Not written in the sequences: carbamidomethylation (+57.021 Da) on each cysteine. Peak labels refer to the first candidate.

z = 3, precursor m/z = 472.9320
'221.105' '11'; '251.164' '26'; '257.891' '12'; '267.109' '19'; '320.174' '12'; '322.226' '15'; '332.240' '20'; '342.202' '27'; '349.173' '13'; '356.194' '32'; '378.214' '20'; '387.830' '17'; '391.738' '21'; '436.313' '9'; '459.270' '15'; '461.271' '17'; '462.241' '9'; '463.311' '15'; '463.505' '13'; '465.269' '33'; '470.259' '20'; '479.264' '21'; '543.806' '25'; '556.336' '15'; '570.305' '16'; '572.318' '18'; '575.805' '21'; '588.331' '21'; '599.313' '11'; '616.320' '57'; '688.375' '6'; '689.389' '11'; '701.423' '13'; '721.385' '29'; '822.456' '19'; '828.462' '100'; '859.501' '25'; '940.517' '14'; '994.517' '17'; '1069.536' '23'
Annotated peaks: 688.375: y6; 267.109: b2 +EH; 479.264: b4 +VL; 616.320: b5 +H; 828.462: b7 +LV; 356.194: b6-H2O++; 470.259: b8-H2O++; 342.202: internal LVE
Suggested sequence: EHVLHLVEELAK
P(correct): 55%
Alternative assignments: none of these, probability 45%
Measured neutral mass: 1415.774 Da

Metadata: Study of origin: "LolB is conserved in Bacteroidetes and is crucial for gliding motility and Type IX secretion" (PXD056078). Derived from Flavobacterium johnsoniae. Proteins were digested with trypsin. Acquired on timsTOF Pro.